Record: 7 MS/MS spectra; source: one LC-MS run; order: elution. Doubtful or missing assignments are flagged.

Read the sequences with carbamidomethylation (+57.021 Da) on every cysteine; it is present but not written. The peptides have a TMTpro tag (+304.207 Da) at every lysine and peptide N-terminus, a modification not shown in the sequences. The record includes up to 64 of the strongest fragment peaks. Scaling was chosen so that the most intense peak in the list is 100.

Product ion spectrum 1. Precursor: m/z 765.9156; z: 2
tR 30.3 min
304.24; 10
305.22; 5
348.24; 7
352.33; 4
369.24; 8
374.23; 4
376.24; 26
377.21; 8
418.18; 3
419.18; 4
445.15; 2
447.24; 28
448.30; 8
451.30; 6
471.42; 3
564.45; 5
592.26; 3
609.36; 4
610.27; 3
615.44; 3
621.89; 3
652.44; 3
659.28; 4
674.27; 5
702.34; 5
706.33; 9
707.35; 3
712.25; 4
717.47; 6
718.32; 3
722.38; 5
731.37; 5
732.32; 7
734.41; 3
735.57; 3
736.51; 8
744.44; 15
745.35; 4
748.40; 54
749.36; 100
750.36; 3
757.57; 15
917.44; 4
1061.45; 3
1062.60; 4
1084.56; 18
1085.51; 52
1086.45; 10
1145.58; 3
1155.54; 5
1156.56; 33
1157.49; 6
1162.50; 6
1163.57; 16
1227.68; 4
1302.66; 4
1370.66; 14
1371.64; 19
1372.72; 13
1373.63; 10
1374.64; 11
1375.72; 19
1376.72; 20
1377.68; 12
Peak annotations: 447.24 -> b2, 376.24 -> b1, 1084.56 -> y11, 448.30 -> b2 iso1, 377.21 -> b1 iso1, 369.24 -> y3, 348.24 -> a1, 1162.50 -> b10, 1155.54 -> y12, 702.34 -> b5, 674.27 -> a5, 352.33 -> y3-NH3, 419.18 -> a2, 1061.45 -> b9, 1145.58 -> b10-NH3, 615.44 -> b4
Possible sequences:
* AAPASSSNATPPR 0.70
* none of these 0.30

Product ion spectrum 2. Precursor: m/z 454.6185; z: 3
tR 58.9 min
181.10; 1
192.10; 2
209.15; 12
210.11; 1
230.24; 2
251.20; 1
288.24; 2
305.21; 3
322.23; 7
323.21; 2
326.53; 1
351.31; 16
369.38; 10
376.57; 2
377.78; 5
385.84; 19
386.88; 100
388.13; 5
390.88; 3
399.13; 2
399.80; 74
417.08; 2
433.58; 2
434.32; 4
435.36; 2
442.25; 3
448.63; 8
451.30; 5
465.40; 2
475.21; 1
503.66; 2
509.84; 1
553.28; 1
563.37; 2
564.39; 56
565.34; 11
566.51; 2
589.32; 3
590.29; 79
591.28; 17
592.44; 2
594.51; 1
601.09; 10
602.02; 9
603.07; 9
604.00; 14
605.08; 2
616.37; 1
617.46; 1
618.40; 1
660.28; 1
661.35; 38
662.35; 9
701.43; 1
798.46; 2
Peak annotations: 386.88 -> y4 2+, 590.29 -> b3, 399.80 -> b5 2+, 564.39 -> y2, 661.35 -> b4, 591.28 -> b3 iso1, 351.31 -> y3 2+, 565.34 -> y2 iso1, 662.35 -> b4 iso1, 448.63 -> parent-H2O 3+, 322.23 -> b4-H2O 2+, 451.30 -> y1, 434.32 -> y1-NH3, 390.88 -> b5-H2O 2+
Possible sequences:
* GLDAHLK 0.85
* none of these 0.15

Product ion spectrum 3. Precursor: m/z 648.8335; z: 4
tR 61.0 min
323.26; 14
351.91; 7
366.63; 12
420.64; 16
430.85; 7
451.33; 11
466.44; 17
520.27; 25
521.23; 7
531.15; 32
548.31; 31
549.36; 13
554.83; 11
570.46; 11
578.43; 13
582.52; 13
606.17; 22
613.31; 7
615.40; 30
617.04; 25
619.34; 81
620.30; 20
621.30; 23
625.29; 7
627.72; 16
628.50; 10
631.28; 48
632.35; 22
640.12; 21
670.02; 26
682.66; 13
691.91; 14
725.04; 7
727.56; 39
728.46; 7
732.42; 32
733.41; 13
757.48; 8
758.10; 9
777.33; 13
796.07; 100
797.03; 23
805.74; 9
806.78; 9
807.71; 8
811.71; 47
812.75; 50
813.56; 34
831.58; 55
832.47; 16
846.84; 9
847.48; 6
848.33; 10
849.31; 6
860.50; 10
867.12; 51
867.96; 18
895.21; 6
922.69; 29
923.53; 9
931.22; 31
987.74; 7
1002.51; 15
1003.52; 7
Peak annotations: none
Possible sequences: not identified

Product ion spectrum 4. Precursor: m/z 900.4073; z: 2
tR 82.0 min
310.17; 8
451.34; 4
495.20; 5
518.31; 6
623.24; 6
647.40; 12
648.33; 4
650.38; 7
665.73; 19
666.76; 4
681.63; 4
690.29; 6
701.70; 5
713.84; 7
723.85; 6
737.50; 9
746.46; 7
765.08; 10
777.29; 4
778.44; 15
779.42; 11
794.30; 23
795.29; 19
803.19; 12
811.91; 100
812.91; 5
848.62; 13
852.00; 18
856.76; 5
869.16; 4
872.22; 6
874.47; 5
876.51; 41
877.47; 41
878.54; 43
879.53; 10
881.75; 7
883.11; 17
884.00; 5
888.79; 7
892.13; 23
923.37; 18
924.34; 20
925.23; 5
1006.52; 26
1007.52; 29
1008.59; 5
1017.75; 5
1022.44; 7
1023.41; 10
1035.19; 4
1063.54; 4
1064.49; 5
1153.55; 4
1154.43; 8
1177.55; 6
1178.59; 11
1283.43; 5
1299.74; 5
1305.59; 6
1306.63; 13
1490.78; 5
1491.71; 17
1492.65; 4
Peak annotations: none
Possible sequences: unknown

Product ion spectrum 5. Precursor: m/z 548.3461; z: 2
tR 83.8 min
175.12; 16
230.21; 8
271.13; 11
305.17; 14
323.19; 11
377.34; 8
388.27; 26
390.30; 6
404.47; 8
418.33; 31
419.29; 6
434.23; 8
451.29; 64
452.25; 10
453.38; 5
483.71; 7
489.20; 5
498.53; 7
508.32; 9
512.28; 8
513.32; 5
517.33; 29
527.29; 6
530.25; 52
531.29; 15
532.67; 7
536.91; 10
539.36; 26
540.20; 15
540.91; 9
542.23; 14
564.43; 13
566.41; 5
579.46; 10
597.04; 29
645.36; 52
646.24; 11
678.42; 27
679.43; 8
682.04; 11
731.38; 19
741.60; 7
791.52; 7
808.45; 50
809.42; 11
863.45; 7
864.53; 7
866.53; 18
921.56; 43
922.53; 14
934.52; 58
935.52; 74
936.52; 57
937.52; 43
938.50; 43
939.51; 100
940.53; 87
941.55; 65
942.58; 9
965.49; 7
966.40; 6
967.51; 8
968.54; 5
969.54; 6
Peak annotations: none
Possible sequences: unknown

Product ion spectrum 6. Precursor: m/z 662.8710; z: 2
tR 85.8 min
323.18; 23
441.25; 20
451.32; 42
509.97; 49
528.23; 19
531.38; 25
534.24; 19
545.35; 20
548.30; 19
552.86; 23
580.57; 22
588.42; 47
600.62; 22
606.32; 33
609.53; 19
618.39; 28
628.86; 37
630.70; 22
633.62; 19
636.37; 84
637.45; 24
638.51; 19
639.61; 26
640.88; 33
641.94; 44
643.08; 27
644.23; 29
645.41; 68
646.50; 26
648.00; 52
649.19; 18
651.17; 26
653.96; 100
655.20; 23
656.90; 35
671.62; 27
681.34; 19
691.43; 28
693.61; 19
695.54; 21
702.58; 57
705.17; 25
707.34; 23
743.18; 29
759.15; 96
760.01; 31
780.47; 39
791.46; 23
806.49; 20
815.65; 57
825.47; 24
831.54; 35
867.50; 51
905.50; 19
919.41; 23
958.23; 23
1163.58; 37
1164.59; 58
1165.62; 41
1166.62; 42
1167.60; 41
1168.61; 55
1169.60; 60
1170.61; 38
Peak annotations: 653.96 -> parent-H2O 2+, 867.50 -> b5, 780.47 -> b4, 644.23 -> y5, 791.46 -> y6, 919.41 -> y7, 545.35 -> y4, 441.25 -> y3-NH3, 528.23 -> y4-NH3, 534.24 -> b2, 681.34 -> b3
Possible sequences:
* TQFVSPWR 0.70
* none of these 0.30

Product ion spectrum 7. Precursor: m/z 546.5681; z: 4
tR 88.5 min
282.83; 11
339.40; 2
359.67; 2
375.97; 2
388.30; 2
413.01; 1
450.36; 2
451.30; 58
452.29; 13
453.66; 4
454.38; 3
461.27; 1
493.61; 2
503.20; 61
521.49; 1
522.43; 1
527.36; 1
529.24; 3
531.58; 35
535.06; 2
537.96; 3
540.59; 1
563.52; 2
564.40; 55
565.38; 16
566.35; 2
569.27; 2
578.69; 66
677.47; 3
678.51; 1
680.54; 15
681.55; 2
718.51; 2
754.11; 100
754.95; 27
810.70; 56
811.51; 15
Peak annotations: none
Possible sequences: unassigned

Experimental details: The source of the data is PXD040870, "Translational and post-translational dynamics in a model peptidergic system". Species of origin: Rattus norvegicus. Proteome and phosphoproteome of rat supraoptic nucleus (neuronal cell bodies) and neurointermediate lobe (axonal terminals) were compared between control rats and rats water-deprived for 48 hours. Samples were TMTpro 16-plex labelled, pooled and fractionated by high pH reversed-phase chromatography before LC-MS/MS. Sample details: strain: Sprague Dawley; material: supraoptic nucleus (neuronal cell bodies); group: treatments mixed within TMT plex: control and 48 h water deprivation; fraction: 12. Cleavage enzyme: trypsin. The fragmentation method was CID, and the measurements were made on Orbitrap Fusion Lumos. MS2 resolution: low (0.5 m/z tolerance).